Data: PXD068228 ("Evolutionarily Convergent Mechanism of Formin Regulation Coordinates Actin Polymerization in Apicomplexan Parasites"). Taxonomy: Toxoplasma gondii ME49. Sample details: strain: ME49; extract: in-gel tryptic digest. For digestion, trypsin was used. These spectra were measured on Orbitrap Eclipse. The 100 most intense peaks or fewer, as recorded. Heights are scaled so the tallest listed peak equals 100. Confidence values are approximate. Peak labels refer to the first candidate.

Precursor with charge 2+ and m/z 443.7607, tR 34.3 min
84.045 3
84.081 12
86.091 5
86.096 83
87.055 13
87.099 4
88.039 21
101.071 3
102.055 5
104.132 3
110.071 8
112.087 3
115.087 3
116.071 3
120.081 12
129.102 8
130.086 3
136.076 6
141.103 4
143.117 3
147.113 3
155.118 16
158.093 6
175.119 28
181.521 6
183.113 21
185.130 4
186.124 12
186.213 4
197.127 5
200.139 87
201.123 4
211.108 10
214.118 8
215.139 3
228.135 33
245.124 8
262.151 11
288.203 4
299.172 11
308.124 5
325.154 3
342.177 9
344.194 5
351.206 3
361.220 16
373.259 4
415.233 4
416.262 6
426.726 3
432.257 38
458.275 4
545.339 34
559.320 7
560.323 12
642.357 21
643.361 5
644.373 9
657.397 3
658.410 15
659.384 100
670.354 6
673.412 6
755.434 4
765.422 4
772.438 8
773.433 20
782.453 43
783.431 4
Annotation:
y1: 175.119
y2: 262.151
y3: 361.220
y4: 432.257
y5: 545.339
y6: 659.384
b2: 228.135
b3: 342.177
y1-NH3: 158.093
y2-NH3: 245.124
y3-NH3: 344.194
y4-NH3: 415.233
y6-NH3: 642.357
y7-NH3: 755.434
b2-NH3: 211.108
b3-NH3: 325.154
a1: 87.055
a2: 200.139
int LA: 185.130
int NLA: 299.172
immonium L/I: 86.096
immonium R-NH3: 112.087
immonium L/I 13C: 87.099
y6-NH3 13C: 643.361
Candidate sequences:
* NLNLAVSR (99%)
Elemental formula: C37H67N13O12; Precursor mass error: +4.1 ppm; Cleavages seen: 6 of 7; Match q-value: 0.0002; Source protein: Ribosome production factor 2 homolog (TGME49_232520, A0A125YQE2); Neutral mass: 885.507 Da